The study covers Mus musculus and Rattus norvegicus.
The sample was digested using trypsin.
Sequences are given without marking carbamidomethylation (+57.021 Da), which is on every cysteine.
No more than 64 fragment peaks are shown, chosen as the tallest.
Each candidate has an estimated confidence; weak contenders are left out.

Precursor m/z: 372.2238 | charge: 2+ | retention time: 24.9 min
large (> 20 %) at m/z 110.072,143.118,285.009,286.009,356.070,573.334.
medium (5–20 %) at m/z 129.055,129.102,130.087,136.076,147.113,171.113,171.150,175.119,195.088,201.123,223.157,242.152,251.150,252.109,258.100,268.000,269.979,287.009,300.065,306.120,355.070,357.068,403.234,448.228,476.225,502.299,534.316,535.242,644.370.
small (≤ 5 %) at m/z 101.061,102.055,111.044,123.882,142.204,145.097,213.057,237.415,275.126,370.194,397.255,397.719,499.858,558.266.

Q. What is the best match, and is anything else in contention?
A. VAAVIDR [strong]

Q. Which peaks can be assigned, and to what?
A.
143.118,a2
171.113,b2
175.119,y1
242.152,b3
403.234,y3
502.299,y4
573.334,y5
644.370,y6